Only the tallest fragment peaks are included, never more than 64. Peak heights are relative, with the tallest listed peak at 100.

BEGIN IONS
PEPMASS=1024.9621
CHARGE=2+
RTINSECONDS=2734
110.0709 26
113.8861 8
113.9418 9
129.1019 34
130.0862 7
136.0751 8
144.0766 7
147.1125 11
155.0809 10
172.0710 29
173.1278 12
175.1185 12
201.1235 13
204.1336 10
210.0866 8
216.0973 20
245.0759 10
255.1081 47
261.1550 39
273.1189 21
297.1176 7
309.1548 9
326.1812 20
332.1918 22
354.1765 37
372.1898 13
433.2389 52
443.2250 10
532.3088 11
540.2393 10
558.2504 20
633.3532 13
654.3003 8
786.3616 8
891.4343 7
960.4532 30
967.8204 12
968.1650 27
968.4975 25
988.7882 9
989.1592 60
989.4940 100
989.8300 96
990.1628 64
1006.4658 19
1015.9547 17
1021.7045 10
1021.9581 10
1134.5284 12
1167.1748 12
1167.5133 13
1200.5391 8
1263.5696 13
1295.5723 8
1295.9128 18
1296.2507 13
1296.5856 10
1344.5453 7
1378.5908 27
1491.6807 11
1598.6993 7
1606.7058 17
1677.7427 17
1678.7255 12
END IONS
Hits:
1. (+57.02)-GGTVADLDEQDEETVTAGGK	possible, 55%
Ion assignments: 147.1125 -> y1, 204.1336 -> y2, 261.1550 -> y3, 332.1918 -> y4, 433.2389 -> y5, 532.3088 -> y6, 633.3532 -> y7, 891.4343 -> y9, 1006.4658 -> y10, 1134.5284 -> y11, 1263.5696 -> y12, 1378.5908 -> y13, 1491.6807 -> y14, 1606.7058 -> y15, 1677.7427 -> y16, 172.0710 -> b2, 273.1189 -> b3, 372.1898 -> b4, 443.2250 -> b5, 558.2504 -> b6, 786.3616 -> b8, 129.1019 -> y1-H2O, 130.0862 -> y1-NH3, 255.1081 -> b3-H2O, 354.1765 -> b4-H2O, 540.2393 -> b6-H2O, 144.0766 -> a2, 1015.9547 -> p-H2O++, 173.1278 -> int TV-CO, 201.1235 -> int TV, 245.0759 -> int DE

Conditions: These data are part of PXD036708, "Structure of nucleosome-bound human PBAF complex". Sample organism: Homo sapiens. Experimental condition: strain: Expi293F; material: purified recombinant PBAF complex bound to acetylated nucleosome; treatment: DSS cross-linking with ADP-BeF3. Proteins were subjected to digestion with trypsin. Measured on Q Exactive (HCD).